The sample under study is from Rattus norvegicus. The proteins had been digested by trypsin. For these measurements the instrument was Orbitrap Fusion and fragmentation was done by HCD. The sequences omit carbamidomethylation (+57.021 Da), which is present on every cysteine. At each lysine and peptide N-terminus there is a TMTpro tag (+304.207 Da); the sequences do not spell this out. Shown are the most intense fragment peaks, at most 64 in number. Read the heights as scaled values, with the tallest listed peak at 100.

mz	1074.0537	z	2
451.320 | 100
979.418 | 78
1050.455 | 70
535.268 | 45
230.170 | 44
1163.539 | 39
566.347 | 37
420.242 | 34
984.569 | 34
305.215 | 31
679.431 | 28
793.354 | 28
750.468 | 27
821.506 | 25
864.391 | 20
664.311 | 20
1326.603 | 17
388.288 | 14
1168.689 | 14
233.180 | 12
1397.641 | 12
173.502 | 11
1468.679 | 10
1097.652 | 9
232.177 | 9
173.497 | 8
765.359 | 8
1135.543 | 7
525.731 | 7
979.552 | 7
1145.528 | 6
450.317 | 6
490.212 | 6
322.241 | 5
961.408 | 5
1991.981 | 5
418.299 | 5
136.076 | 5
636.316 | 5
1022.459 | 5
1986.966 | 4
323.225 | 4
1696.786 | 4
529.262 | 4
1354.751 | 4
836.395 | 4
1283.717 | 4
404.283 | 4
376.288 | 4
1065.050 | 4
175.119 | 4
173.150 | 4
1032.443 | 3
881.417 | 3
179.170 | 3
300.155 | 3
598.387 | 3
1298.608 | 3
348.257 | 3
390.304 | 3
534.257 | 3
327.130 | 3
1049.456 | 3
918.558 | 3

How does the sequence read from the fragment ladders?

Precursor m/z 1074.0537, charge 2+, neutral mass 2146.093 Da.

In the y series, reading runs from the C-terminus and begins at water plus a proton (19.018):
y1 451.320: +432.302 = K(+304.21)
y2 566.347: +115.027 = D
y3 679.431: +113.084 = L/I
y4 750.468: +71.037 = A
y5 821.506: +71.038 = A
y6 984.569: +163.063 = Y
y7 1097.652: +113.083 = L/I
y8 1168.689: +71.037 = A
y9 1283.717: +115.028 = D
y10 1354.751: +71.034 = A
Remainder from the last y ion to MH+: 792.35 = an unassigned stretch

b series (read from the N-terminus; start 1.007, a proton):
b1 420.242: +419.235 = D with the terminal +304.21
b2 535.268: +115.026 = D
b3 664.311: +129.043 = E
b4 793.354: +129.043 = E
b5 864.391: +71.037 = A
b6 979.418: +115.027 = D
b7 1050.455: +71.037 = A
b8 1163.539: +113.084 = L/I
b9 1326.603: +163.064 = Y
b10 1397.641: +71.038 = A
b11 1468.679: +71.038 = A
b13 1696.786: +228.107 = maybe D + L/I, or E + V, or M + P; order not shown
End of the b ladder to MH+ - H2O: 432.30 = K(+304.21)

The peptide that matches is DDEEADAIYAALDK, with a calculated mass of 2146.093 Da. Caveat: nothing in these steps tells L from I.

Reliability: 99%
Peak assignments: 136.08 -> imm Y; 300.16 -> DAI internal; 305.22 -> intact tag; 420.24 -> b1; 451.32 -> y1; 535.27 -> b2; 566.35 -> y2; 636.32 -> a3; 664.31 -> b3; 679.43 -> y3; 750.47 -> y4; 765.36 -> a4; 793.35 -> b4; 821.51 -> y5; 836.40 -> a5; 864.39 -> b5; 961.41 -> b6-H2O; 979.42 -> b6; 984.57 -> y6; 1022.46 -> a7; 1032.44 -> b7-H2O; 1050.46 -> b7; 1065.05 -> precursor-H2O 2+; 1097.65 -> y7; 1135.54 -> a8; 1145.53 -> b8-H2O; 1163.54 -> b8; 1168.69 -> y8; 1283.72 -> y9; 1298.61 -> a9; 1326.60 -> b9; 1354.75 -> y10; 1397.64 -> b10; 1468.68 -> b11; 1696.79 -> b13